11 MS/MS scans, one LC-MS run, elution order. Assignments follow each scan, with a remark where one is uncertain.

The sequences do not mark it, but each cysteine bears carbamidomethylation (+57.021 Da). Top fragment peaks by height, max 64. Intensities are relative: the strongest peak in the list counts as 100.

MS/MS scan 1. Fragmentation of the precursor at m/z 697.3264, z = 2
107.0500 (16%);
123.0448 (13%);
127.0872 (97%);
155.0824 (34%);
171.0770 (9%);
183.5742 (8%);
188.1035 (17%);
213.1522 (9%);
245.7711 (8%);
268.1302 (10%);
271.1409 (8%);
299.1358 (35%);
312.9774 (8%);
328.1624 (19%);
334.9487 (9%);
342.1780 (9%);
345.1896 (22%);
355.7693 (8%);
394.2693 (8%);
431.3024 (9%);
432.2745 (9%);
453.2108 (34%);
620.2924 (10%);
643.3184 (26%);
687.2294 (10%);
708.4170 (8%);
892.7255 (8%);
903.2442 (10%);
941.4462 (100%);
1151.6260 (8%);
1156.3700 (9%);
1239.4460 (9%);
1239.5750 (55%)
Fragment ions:
| m/z | ion |
|---|---|
| 345.1896 | y3 +P[+15.9949]GR |
| 643.3184 | y6 +P[+15.9949]GQ |
| 941.4462 | y9 +P[+15.9949]GQ |
| 1239.5750 | y12 +P[+15.9949]GQ |
| 620.2924 | y12^2 |
| 155.0824 | b2 +GP |
| 268.1302 | b3 +P[+15.9949] |
| 453.2108 | b5 +GQ |
| 328.1624 | y3-17 |
| 127.0872 | a2 |
| 171.0770 | P[+15.9949]G internal |
| 299.1358 | P[+15.9949]GQ internal |
Candidate sequences:
  GPP[+15.9949]GQP[+15.9949]GQP[+15.9949]GQP[+15.9949]GR | tentative, 40%

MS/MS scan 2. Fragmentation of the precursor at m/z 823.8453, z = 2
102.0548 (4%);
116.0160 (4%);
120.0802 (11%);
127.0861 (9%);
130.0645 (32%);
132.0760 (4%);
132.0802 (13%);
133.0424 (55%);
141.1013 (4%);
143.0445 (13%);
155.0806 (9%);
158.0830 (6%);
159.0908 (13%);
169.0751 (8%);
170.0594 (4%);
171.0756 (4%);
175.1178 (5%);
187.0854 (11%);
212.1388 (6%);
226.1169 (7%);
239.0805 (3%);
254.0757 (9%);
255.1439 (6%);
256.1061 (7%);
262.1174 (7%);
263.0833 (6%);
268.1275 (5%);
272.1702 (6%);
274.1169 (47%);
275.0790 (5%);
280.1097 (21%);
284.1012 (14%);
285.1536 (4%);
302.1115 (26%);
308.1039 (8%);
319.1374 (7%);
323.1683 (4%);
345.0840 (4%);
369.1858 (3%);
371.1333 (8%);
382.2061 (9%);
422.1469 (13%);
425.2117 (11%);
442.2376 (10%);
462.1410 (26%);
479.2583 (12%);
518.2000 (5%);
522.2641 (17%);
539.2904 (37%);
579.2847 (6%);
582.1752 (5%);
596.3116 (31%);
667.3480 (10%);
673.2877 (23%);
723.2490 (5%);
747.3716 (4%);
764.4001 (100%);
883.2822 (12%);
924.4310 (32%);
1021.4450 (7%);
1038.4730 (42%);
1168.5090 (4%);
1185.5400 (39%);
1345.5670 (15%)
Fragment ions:
| m/z | ion |
|---|---|
| 175.1178 | y1 +R |
| 272.1702 | y2 +P |
| 442.2376 | y4 +P[+15.9949]G |
| 539.2904 | y5 +P |
| 596.3116 | y6 +G |
| 667.3480 | y7 +A |
| 764.4001 | y8 +P |
| 924.4310 | y9 +C |
| 1038.4730 | y10 +N |
| 1185.5400 | y11 +F |
| 1345.5670 | y12 +C |
| 673.2877 | y12^2 |
| 302.1115 | b2 +DW |
| 462.1410 | b3 +C |
| 723.2490 | b5 +FN |
| 883.2822 | b6 +C |
| 255.1439 | y2-17 |
| 425.2117 | y4-17 |
| 522.2641 | y5-17 |
| 579.2847 | y6-17 |
| 747.3716 | y8-17 |
| 1021.4450 | y10-17 |
| 1168.5090 | y11-17 |
| 284.1012 | b2-18 |
| 274.1169 | a2 |
| 127.0861 | GP-28 internal |
| 155.0806 | GP internal |
| 171.0756 | P[+15.9949]G internal |
| 226.1169 | PAG internal |
| 262.1174 | FN internal |
| 268.1275 | GPP[+15.9949] internal |
| 275.0790 | NC internal |
| 280.1097 | CF-28 internal |
| 308.1039 | CF internal |
| 323.1683 | PAGP internal |
| 422.1469 | CFN internal |
| 582.1752 | CFNC internal |
| 120.0802 | Imm-F |
| 133.0424 | Imm-C(cam) |
| 159.0908 | Imm-W |
Candidate sequences:
  DWCFNCPAGPP[+15.9949]GPR | fair, 75%

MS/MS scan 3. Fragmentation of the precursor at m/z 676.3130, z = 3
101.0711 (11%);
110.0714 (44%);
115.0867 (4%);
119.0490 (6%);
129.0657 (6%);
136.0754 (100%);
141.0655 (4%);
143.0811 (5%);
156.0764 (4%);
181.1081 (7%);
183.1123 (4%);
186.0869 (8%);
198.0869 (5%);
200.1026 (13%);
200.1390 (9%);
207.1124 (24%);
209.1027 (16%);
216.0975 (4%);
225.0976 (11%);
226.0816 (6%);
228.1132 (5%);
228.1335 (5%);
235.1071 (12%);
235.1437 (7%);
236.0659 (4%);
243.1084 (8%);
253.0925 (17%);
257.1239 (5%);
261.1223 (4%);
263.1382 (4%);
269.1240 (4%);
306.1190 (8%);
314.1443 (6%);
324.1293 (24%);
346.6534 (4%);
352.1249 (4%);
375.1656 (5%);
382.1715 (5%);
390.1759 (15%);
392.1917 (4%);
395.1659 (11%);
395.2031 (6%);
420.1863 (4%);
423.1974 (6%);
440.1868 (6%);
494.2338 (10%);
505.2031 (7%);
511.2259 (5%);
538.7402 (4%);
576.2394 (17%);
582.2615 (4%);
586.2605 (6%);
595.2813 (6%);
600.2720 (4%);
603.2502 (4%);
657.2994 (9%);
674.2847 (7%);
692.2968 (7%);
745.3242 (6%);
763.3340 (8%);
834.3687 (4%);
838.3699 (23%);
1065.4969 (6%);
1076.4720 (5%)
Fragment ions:
| m/z | ion |
|---|---|
| 390.1759 | y3 +HAY |
| 505.2031 | y4 +N[+0.9840] |
| 576.2394 | y5 +A |
| 838.3699 | y7 +YV |
| 1065.4969 | y9 +NL |
| 235.1071 | b2 +YA |
| 420.1863 | b5 +GGA |
| 692.2968 | b9 |
| 763.3340 | b10 +A |
| 834.3687 | b11 +A |
| 1076.4720 | b13 +QN |
| 603.2502 | b8-18 |
| 674.2847 | b9-18 |
| 745.3242 | b10-18 |
| 207.1124 | a2 |
| 392.1917 | a5 |
| 115.0867 | AA-28 internal |
| 129.0657 | AG internal |
| 143.0811 | AA internal |
| 181.1081 | HA-28 internal |
| 186.0869 | AGG internal |
| 198.0869 | AGS-18 internal |
| 200.1026 | AQ internal |
| 200.1390 | NL-28 internal |
| 209.1027 | HA internal |
| 216.0975 | AGS internal |
| 225.0976 | N[+0.9840]H-28 internal |
| 228.1335 | NL internal |
| 235.1437 | YV-28 internal |
| 243.1084 | QN internal |
| 253.0925 | N[+0.9840]H internal |
| 257.1239 | AGGA internal |
| 263.1382 | YV internal |
| 314.1443 | AQN internal |
| 324.1293 | AN[+0.9840]H internal |
| 395.1659 | AN[+0.9840]HA internal |
| 423.1974 | VAN[+0.9840]H internal |
| 101.0711 | Imm-Q |
| 110.0714 | Imm-H |
| 136.0754 | Imm-Y |
Candidate sequences:
  YAGGAGSGAAAQNLYVAN[+0.9840]HAY | firm, 99%
Mods: deamidation on N18
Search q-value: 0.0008
Source protein: Fructose-bisphosphate aldolase (bma-aldo-1, A0A0H5S7G0)
Position in protein: 343-363

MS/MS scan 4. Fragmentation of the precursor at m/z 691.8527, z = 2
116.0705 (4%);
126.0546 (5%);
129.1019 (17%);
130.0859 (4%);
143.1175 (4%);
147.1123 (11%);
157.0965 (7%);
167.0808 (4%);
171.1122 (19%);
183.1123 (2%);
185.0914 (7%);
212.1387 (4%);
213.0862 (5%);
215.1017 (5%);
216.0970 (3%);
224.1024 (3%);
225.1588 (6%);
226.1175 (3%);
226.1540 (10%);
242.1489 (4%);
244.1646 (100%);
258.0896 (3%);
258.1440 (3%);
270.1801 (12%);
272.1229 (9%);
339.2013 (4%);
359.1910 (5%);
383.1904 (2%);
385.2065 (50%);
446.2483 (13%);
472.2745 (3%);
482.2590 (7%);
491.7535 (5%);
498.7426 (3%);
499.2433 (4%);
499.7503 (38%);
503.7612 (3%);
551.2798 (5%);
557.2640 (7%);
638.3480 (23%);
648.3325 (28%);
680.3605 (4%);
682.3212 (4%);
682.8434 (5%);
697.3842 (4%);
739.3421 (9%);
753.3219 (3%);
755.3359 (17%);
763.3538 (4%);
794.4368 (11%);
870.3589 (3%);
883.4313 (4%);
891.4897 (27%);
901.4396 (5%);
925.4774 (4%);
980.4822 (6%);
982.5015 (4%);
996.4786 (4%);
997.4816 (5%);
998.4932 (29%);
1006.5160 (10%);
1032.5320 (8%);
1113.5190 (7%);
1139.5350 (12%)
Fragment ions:
| m/z | ion |
|---|---|
| 147.1123 | y1 +K |
| 244.1646 | y2 +P |
| 359.1910 | y3 +D |
| 472.2745 | y4 +L |
| 901.4396 | y8 |
| 998.4932 | y9 +P |
| 499.7503 | y9^2 |
| 1113.5190 | y10 +D |
| 557.2640 | y10^2 |
| 171.1122 | b2 +LG |
| 270.1801 | b3 +V |
| 385.2065 | b4 +D |
| 482.2590 | b5 +P |
| 755.3359 | b7 +P[+15.9949]C |
| 1139.5350 | b11 |
| 129.1019 | y1-18 |
| 130.0859 | y1-17 |
| 226.1540 | y2-18 |
| 883.4313 | y8-18 |
| 980.4822 | y9-18 |
| 143.1175 | a2 |
| 682.8434 | precursor-18^2 |
| 157.0965 | GV internal |
| 185.0914 | DP-28 internal |
| 213.0862 | DP internal |
| 215.1017 | VD internal |
| 272.1229 | GVD internal |
Candidate sequences:
  LGVDPP[+15.9949]CGVLDPK | fair, 70%

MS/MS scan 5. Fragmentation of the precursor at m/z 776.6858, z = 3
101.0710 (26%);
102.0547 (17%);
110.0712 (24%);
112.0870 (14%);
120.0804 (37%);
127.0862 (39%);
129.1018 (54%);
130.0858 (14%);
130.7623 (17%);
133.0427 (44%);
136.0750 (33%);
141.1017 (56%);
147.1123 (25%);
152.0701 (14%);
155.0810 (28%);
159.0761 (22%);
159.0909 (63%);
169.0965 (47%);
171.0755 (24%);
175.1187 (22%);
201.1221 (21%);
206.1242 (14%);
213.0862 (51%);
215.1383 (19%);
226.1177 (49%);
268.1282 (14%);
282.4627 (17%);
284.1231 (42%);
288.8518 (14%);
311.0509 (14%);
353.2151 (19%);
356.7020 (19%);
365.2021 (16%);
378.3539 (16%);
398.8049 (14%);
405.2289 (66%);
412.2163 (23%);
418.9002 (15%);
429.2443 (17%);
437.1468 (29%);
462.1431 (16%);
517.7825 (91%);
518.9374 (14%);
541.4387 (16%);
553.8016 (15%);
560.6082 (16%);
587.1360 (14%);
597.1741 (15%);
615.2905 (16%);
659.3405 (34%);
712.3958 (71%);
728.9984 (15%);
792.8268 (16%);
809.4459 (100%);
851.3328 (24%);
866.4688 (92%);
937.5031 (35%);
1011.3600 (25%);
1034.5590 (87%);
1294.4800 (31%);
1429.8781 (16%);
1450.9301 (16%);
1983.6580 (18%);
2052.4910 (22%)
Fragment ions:
| m/z | ion |
|---|---|
| 147.1123 | y1 +K |
| 429.2443 | y4 +QGP |
| 712.3958 | y7 +P[+15.9949]GI |
| 356.7020 | y7^2 |
| 809.4459 | y8 +P |
| 405.2289 | y8^2 |
| 866.4688 | y9 +G |
| 937.5031 | y10 +A |
| 1034.5590 | y11 +P |
| 517.7825 | y11^2 |
| 659.3405 | y14^2 +PDA |
| 851.3328 | b6 |
| 1011.3600 | b7 +C |
| 1294.4800 | b10 +PDA |
| 129.1018 | y1-18 |
| 130.0858 | y1-17 |
| 412.2163 | y4-17 |
| 201.1221 | a2 |
| 127.0862 | GP-28 internal |
| 141.1017 | AP-28 internal |
| 155.0810 | GP internal |
| 169.0965 | AP internal |
| 171.0755 | P[+15.9949]G internal |
| 213.0862 | PD internal |
| 226.1177 | PAG internal |
| 268.1282 | GPP[+15.9949] internal |
| 284.1231 | PDA internal |
| 437.1468 | CFE internal |
| 462.1431 | DWC internal |
| 597.1741 | CFEC internal |
| 101.0710 | Imm-Q |
| 102.0547 | Imm-E |
| 120.0804 | Imm-F |
| 133.0427 | Imm-C(cam) |
| 159.0909 | Imm-W |
Candidate sequences:
  IDWCFECPDAPAGPP[+15.9949]GIQGPK | tentative, 40%

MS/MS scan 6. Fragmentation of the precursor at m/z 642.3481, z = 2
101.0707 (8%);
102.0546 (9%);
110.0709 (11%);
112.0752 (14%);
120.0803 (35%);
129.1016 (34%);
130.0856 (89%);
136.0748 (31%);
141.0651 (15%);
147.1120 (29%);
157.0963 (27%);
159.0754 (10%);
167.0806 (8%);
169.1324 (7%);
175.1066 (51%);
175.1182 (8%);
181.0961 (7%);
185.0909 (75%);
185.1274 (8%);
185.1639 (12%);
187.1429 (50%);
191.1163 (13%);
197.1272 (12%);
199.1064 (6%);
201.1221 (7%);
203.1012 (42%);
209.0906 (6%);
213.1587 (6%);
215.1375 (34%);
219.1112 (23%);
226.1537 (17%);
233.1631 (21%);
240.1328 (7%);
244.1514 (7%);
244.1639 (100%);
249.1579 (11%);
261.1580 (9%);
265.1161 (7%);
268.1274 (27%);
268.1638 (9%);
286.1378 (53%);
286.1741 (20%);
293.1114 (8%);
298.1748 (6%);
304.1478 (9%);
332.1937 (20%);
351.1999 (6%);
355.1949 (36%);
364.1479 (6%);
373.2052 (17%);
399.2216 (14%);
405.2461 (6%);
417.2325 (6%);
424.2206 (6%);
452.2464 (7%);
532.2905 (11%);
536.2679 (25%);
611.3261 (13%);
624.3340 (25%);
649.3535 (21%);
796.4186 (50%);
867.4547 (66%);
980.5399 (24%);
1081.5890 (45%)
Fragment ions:
| m/z | ion |
|---|---|
| 147.1120 | y1 +K |
| 244.1639 | y2 +P |
| 373.2052 | y3 +E |
| 536.2679 | y4 +Y |
| 649.3535 | y5 +I |
| 796.4186 | y6 +F |
| 867.4547 | y7 +A |
| 980.5399 | y8 +L |
| 1081.5890 | y9 +T |
| 203.1012 | b2 +TT |
| 304.1478 | b3 +T |
| 417.2325 | b4 +L |
| 129.1016 | y1-18 |
| 130.0856 | y1-17 |
| 226.1537 | y2-18 |
| 355.1949 | y3-18 |
| 532.2905 | y9-18^2 |
| 185.0909 | b2-18 |
| 286.1378 | b3-18 |
| 399.2216 | b4-18 |
| 175.1066 | a2 |
| 185.1274 | LA internal |
| 187.1429 | TL-28 internal |
| 191.1163 | AF-28 internal |
| 197.1272 | TL-18 internal |
| 215.1375 | TL internal |
| 219.1112 | AF internal |
| 233.1631 | FI-28 internal |
| 261.1580 | FI internal |
| 265.1161 | YE-28 internal |
| 268.1638 | TLA-18 internal |
| 286.1741 | TLA internal |
| 293.1114 | YE internal |
| 332.1937 | LAF internal |
| 424.2206 | FIY internal |
| 102.0546 | Imm-E |
| 120.0803 | Imm-F |
| 136.0748 | Imm-Y |
Candidate sequences:
  TTTLAFIYEPK | firm, 99%
Mods: none
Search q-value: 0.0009
Source protein: proteasome endopeptidase complex (bma-pbs-5, A0A0H5S712)
Position in protein: 56-66
Peptide ends: one end was not made by the enzyme

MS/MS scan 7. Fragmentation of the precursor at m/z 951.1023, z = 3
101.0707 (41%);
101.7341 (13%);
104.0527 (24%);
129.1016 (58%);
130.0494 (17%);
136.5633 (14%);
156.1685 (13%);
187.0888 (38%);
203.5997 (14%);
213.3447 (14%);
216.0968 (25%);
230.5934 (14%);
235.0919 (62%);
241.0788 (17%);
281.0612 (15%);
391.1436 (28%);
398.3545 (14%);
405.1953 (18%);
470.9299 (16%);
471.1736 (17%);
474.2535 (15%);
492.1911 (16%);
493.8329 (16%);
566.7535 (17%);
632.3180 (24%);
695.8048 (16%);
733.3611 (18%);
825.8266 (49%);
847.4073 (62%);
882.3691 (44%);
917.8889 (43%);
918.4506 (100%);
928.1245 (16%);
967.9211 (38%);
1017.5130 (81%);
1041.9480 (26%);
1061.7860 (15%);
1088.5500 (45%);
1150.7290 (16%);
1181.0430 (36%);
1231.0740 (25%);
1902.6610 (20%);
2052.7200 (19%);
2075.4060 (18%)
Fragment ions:
| m/z | ion |
|---|---|
| 405.1953 | y3 +EEK |
| 632.3180 | y5 +NL |
| 733.3611 | y6 +T |
| 847.4073 | y7 +N |
| 918.4506 | y8 +A |
| 1017.5130 | y9 +V |
| 1088.5500 | y10 +A |
| 1231.0740 | y22^2 |
| 391.1436 | b3 +MMQ |
| 492.1911 | b4 +T |
| 825.8266 | b14^2 |
| 882.3691 | b15^2 +L |
| 917.8889 | b16^2 +A |
| 129.1016 | y1-18 |
| 235.0919 | a2 |
| 216.0968 | NT internal |
| 101.0707 | Imm-Q |
| 104.0527 | Imm-M |
Candidate sequences:
  MMQTEN[+0.9840]DLDKAQEDLAVANTNLEEK | fair, 70%
  MMQTENDLDKAQ[+0.9840]EDLAVANTNLEEK | speculative, 10%
Same sequence; the site is what is uncertain.

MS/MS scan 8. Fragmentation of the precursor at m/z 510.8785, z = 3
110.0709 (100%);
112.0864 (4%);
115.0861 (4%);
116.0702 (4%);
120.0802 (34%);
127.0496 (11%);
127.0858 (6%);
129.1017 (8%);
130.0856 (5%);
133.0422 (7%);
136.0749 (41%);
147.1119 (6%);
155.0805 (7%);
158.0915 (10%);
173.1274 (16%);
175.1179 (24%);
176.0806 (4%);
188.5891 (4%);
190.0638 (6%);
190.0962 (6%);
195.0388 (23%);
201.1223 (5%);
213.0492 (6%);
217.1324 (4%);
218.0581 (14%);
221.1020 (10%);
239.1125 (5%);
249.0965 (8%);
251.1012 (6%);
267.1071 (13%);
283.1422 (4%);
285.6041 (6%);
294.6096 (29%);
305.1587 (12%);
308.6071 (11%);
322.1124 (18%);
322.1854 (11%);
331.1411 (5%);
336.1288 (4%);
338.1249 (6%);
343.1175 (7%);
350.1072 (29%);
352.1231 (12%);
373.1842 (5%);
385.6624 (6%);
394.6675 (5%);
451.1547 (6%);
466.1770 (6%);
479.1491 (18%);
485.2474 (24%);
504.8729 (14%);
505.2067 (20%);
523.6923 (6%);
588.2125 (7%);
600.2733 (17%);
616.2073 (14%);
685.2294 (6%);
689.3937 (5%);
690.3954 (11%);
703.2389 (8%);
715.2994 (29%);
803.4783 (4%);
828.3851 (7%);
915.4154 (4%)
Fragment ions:
| m/z | ion |
|---|---|
| 175.1179 | y1 +R |
| 322.1854 | y2 +F |
| 485.2474 | y3 +Y |
| 600.2733 | y4 +D |
| 715.2994 | y5 +D |
| 828.3851 | y6 +L |
| 915.4154 | y7 +S |
| 213.0492 | b2 +DN[-17.0265] |
| 350.1072 | b3 +H |
| 479.1491 | b4 +E |
| 616.2073 | b5 +H |
| 308.6071 | b5^2 |
| 703.2389 | b6 +S |
| 352.1231 | b6^2 |
| 466.1770 | b8^2 +LD |
| 523.6923 | b9^2 +D |
| 158.0915 | y1-17 |
| 305.1587 | y2-17 |
| 195.0388 | b2-18 |
| 685.2294 | b6-18 |
| 343.1175 | b6-18^2 |
| 322.1124 | a3 |
| 451.1547 | a4 |
| 588.2125 | a5 |
| 504.8729 | precursor-18^3 |
| 173.1274 | SL-28 internal |
| 201.1223 | SL internal |
| 239.1125 | HE-28 internal |
| 249.0965 | HE-18 internal |
| 267.1071 | HE internal |
| 110.0709 | Imm-H |
| 112.0864 | Imm-R-17 |
| 120.0802 | Imm-F |
| 136.0749 | Imm-Y |
| 505.2067 | precursor-18^3 M+1 |
Candidate sequences:
  DN[-17.0265]HEHSLDDYFR | fair, 70%

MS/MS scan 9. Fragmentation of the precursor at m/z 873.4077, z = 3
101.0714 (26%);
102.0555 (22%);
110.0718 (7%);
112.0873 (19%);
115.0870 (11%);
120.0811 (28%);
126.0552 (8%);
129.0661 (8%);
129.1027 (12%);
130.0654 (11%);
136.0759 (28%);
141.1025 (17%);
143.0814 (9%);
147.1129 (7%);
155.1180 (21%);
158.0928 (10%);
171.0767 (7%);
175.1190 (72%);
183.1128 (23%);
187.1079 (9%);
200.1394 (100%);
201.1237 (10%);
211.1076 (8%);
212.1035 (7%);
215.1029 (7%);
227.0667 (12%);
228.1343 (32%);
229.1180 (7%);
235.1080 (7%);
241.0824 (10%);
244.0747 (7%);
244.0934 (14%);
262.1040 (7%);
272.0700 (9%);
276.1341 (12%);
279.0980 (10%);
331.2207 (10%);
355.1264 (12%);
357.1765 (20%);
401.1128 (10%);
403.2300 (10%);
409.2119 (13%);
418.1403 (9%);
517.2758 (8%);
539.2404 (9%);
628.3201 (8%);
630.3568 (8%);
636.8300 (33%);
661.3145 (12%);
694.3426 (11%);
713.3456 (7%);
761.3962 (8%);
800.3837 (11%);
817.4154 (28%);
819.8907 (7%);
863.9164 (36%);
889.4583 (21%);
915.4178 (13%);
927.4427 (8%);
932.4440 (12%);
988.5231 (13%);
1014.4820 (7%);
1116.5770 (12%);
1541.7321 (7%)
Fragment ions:
| m/z | ion |
|---|---|
| 147.1129 | y1 +K |
| 403.2300 | y4 +GAQ |
| 517.2758 | y5 +N |
| 630.3568 | y6 +L |
| 761.3962 | y7 +M |
| 889.4583 | y8 +Q |
| 988.5231 | y9 +V |
| 1116.5770 | y10 +Q |
| 1541.7321 | y13 +YDF |
| 418.1403 | b3 +QCE |
| 129.1027 | y1-18 |
| 272.0700 | b2-17 |
| 401.1128 | b3-17 |
| 101.0714 | a1 |
| 102.0555 | Imm-E |
| 120.0811 | Imm-F |
| 136.0759 | Imm-Y |
Candidate sequences:
  QCEITN[+0.9840]QTVYDFQVQMLNGAQK isolated at M+2 | fair, 70%
  QCEITNQ[+0.9840]TVYDFQVQMLNGAQK isolated at M+2 | speculative, 15%

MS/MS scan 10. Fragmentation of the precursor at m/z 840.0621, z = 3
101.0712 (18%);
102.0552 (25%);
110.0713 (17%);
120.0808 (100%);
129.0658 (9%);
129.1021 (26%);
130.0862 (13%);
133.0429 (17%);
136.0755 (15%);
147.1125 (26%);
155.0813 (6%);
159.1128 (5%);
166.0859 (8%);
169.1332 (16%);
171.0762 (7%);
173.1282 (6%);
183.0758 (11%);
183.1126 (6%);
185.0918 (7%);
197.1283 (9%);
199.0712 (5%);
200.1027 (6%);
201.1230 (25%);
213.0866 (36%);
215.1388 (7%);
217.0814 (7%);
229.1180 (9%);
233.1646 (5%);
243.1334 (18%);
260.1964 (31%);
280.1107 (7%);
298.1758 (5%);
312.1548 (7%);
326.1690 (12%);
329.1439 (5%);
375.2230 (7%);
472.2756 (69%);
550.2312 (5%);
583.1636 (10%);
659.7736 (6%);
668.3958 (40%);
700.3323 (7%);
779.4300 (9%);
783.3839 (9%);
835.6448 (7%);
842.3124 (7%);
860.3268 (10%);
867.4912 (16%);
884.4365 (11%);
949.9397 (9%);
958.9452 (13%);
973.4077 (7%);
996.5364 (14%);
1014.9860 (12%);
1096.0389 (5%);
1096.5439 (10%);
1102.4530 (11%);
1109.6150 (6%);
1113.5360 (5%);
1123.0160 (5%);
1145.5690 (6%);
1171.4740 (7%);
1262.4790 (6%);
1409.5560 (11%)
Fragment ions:
| m/z | ion |
|---|---|
| 147.1125 | y1 +K |
| 260.1964 | y2 +I |
| 375.2230 | y3 +D |
| 472.2756 | y4 +P |
| 668.3958 | y6 +PV |
| 867.4912 | y8 +AQ |
| 996.5364 | y9 +E |
| 1109.6150 | y10 +L |
| 860.3268 | b8 |
| 973.4077 | b9 +L |
| 1102.4530 | b10 +E |
| 1262.4790 | b11 +C |
| 1409.5560 | b12 +F |
| 129.1021 | y1-18 |
| 130.0862 | y1-17 |
| 779.4300 | y7-17 |
| 842.3124 | b8-18 |
| 101.0712 | a1 |
| 169.1332 | PV-28 internal |
| 173.1282 | SL-28 internal |
| 183.1126 | SL-18 internal |
| 185.0918 | PD-28 internal |
| 197.1283 | PV internal |
| 200.1027 | AQ internal |
| 201.1230 | SL internal |
| 213.0866 | PD internal |
| 215.1388 | LE-28 internal |
| 229.1180 | DI internal |
| 243.1334 | LE internal |
| 312.1548 | VPD internal |
| 326.1690 | PDI internal |
| 329.1439 | EAQ internal |
| 550.2312 | LECF internal |
| 102.0552 | Imm-E |
| 120.0808 | Imm-F |
| 133.0429 | Imm-C(cam) |
Candidate sequences:
  QN[+0.9840]DDGSLELECFLEAQPVPDIK | good, 85%
Mods: deamidation on N2
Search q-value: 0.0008
Source protein: BMA-DIM-1 (bma-dim-1, A0A0K0J5A2)
Position in protein: 17-38

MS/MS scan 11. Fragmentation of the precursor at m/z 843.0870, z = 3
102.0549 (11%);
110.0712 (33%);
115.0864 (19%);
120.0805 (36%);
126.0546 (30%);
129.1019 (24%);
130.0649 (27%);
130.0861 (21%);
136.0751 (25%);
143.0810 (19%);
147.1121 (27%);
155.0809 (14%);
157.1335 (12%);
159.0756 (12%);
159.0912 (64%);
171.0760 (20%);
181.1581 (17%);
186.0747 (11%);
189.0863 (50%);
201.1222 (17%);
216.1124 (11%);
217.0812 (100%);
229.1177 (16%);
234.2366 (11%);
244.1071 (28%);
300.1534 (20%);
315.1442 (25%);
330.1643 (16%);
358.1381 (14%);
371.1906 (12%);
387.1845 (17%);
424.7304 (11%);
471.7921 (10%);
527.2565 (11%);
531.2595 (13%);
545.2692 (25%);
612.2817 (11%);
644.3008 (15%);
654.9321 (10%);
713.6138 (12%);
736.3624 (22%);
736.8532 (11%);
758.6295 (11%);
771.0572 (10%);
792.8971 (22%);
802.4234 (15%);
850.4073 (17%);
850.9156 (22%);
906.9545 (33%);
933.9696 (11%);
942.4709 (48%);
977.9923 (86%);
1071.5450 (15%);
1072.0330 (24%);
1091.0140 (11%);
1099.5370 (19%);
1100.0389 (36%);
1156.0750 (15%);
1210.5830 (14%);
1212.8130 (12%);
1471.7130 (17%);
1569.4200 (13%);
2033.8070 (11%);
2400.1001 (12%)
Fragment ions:
| m/z | ion |
|---|---|
| 147.1121 | y1 +K |
| 1471.7130 | y14 |
| 736.3624 | y14^2 |
| 792.8971 | y15^2 +I |
| 850.4073 | y16^2 +D |
| 906.9545 | y17^2 +L |
| 942.4709 | y18^2 +A |
| 977.9923 | y19^2 +A |
| 1099.5370 | y21^2 +GW |
| 1156.0750 | y22^2 +L |
| 771.0572 | y22^3 |
| 217.0812 | b2 +SE |
| 330.1643 | b3 +L |
| 387.1845 | b4 +G |
| 644.3008 | b6 +WA |
| 129.1019 | y1-18 |
| 130.0861 | y1-17 |
| 933.9696 | y18-17^2 |
| 1091.0140 | y21-17^2 |
| 189.0863 | a2 |
| 115.0864 | AA-28 internal |
| 143.0810 | AA internal |
| 201.1222 | LD-28 internal |
| 216.1124 | GW-28 internal |
| 229.1177 | LD internal |
| 244.1071 | GW internal |
| 300.1534 | ELG internal |
| 315.1442 | GWA internal |
| 371.1906 | AALD internal |
| 102.0549 | Imm-E |
| 110.0712 | Imm-H |
| 136.0751 | Imm-Y |
| 159.0912 | Imm-W |
| 850.9156 | y16^2 M+1 |
| 1100.0389 | y21^2 M+1 |
Candidate sequences:
  SELGWAALDIGGVNPDHN[+0.9840]GVYTLK | fair, 75%
  SELGWAALDIGGVN[+0.9840]PDHNGVYTLK | speculative, 10%
Same sequence; the site is what is uncertain.
Source protein: Prion-like-, putative (Bma-ketn-1, A0A4E9FQM8)
Position in protein: 2913-2936

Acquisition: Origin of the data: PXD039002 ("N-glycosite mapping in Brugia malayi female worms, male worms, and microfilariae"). Sample source (organism): Brugia malayi. Proteolysis: trypsin. Measured on Q Exactive.